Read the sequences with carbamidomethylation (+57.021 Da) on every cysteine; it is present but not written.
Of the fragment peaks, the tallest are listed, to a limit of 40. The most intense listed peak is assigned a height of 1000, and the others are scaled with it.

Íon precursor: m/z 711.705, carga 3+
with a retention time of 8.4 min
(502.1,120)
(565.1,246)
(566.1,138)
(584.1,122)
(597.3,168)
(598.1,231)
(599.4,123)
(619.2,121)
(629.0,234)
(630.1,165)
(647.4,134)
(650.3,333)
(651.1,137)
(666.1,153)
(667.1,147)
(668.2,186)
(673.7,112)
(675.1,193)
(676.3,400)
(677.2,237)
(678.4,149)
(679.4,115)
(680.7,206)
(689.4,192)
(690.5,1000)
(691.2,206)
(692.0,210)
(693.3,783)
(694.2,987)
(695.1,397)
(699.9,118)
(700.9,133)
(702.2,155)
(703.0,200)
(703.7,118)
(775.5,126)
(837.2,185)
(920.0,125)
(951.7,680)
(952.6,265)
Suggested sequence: LAM(ox)ENNIKLSEVVGSGKDGR, 90%
Modified residues: oxidation on M3
Monoisotopic mass: 2132.0896 Da
Share of listed intensity explained: 20%
Source protein: Lipoamide acyltransferase component of branched-chain alpha-keto acid dehydrogenase complex, mitochondrial (Dbt, P53395)
Location: 180-199
Species: Mus musculus
Order not shown by the fragments: L1-A2, M3-E4, I7-V12, S15-D18, G19-R20
Fragment ions: b18++ 951.7, y7 676.3, y18+++ 650.3, b6 689.4, y16++ 837.2, y8 775.5, y6 619.2

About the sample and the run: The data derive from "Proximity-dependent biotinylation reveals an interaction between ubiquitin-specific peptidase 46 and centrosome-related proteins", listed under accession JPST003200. The sample is from Mus musculus. Sample details: strain: Neuro2a; material: cells; treatment: biotin; extract: streptavidin pull-down, SDS-PAGE gel slice, in-gel trypsin digest; method: nanoLC C18, LTQ-Orbitrap Velos Pro, data-dependent CID. The peptides result from digestion with trypsin. Fragment m/z values are accurate only to about 0.5.